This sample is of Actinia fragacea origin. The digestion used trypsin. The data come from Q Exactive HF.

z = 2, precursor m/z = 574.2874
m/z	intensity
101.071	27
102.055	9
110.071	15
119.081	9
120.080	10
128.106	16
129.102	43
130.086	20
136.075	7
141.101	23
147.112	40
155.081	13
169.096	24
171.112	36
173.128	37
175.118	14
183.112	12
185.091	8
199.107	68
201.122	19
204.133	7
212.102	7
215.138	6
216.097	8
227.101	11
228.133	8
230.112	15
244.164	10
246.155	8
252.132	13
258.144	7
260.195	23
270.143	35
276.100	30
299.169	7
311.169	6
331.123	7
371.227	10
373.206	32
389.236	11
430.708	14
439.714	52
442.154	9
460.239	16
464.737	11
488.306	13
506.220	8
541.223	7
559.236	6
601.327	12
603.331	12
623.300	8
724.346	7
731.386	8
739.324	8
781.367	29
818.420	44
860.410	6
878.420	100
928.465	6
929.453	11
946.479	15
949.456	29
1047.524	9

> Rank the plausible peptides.
TPAPGTYSPEK (confidence 99%)

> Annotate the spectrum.
147.11	y1+
373.21	y3+
460.24	y4+
623.30	y5+
724.35	y6+
781.37	y7+
878.42	y8+
439.71	y8++
949.46	y9+
199.11	b2+
270.14	b3+
129.10	y1-H2O+
130.09	y1-NH3+
258.14	y2-H2O+
860.41	y8-H2O+
430.71	y8-H2O++
252.13	b3-H2O+
171.11	a2+
141.10	internal PA-CO
155.08	internal PG
169.10	internal PA
185.09	internal SP
227.10	internal PE
506.22	internal PGTYS
102.06	E immonium
136.08	Y immonium